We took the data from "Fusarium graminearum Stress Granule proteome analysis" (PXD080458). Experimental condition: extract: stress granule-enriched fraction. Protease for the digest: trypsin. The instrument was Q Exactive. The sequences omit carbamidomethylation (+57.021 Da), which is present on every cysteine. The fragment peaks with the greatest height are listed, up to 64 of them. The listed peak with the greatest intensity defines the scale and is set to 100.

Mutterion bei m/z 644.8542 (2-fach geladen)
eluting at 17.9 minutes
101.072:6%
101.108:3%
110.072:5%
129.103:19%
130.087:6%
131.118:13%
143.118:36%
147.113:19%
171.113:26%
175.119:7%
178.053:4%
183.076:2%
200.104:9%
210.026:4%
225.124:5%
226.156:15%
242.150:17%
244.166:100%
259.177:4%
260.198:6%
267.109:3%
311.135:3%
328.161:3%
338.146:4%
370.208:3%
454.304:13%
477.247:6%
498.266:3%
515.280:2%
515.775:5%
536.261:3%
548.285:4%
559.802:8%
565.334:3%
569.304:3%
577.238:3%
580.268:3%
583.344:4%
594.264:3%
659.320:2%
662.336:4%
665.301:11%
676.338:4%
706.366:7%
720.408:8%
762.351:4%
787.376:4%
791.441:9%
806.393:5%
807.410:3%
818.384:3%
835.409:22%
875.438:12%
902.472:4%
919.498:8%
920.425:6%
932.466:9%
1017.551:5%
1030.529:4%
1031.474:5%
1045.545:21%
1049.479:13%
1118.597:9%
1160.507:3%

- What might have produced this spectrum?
  AVAQQAHEPIPK [99%]

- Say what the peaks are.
  244.166 y2, 143.118 a2, 171.113 b2, 835.409 b8, 1045.545 b10, 147.113 y1, 129.103 y1-H2O, 242.150 b3, 226.156 y2-H2O, 454.304 y4, 791.441 y7, 1118.597 y10, 200.104 int AQ, 932.466 b9, 559.802 y10^2+, 919.498 y8, 720.408 y6, 706.366 b7, 130.087 y1-NH3, 101.072 imm(Q), 477.247 int HEPI, 1017.551 a10, 110.072 imm(H), 515.775 y9-NH3^2+, 583.344 y5, 902.472 y8-NH3, 338.146 int AHE, 1030.529 y9-NH3, 565.334 y5-H2O, 328.161 int AQQ, 807.410 a8, 498.266 b5, 101.108 imm(K), 569.304 b6, 267.109 int HE, 370.208 b4, 818.384 b8-NH3, 515.280 y9-H2O^2+

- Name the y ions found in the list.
  y1, y2, y4, y5, y6, y7, y8 and y10.